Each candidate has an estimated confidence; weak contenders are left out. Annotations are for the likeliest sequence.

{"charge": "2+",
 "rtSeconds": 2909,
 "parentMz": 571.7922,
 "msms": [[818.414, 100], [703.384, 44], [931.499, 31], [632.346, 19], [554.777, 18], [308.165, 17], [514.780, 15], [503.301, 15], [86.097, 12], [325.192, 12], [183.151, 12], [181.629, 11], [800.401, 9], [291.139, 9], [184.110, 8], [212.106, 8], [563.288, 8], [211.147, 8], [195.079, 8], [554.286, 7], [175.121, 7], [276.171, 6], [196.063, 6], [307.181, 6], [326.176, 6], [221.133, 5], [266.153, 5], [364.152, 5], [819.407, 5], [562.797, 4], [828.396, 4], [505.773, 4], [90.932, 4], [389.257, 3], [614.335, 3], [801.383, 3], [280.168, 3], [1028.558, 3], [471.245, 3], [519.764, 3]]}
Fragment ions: [(86.10, "Imm-L/I"), (175.12, "y(1)"), (183.15, "internal PL-28"), (184.11, "a(2)"), (195.08, "b(2)-17"), (211.15, "internal PL"), (212.11, "b(2)"), (276.17, "y(2)"), (307.18, "b(3)-18"), (308.17, "b(3)-17"), (325.19, "b(3)"), (326.18, "internal PLD"), (389.26, "y(3)"), (503.30, "y(4)"), (505.77, "y(9)-18(2+)"), (514.78, "y(9)(2+)"), (562.80, "p-18(2+)"), (563.29, "p-17(2+)"), (614.34, "y(5)-18"), (632.35, "y(5)"), (703.38, "y(6)"), (800.40, "y(7)-18"), (801.38, "y(7)-17"), (818.41, "y(7)"), (931.50, "y(8)"), (1028.56, "y(9)")]
Leading candidate: NPLDAENLTR
Match probability: 99%
Formula: C47H79N15O18
Share of listed intensity explained: 81%
Cleavages seen: 9 of 9
Measured neutral mass: 1141.570 Da
Residues the ladder does not order: none

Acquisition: Source organism: Arabidopsis thaliana. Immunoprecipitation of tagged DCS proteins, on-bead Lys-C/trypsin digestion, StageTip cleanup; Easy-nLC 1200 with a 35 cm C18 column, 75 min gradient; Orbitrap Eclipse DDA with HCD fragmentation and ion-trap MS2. Sample conditions: genotype: DCS2 overexpression (YFP tag); treatment: immunoprecipitation bait DCS2 (YFP tag). The proteins had been digested by trypsin. Ions fragmented via HCD.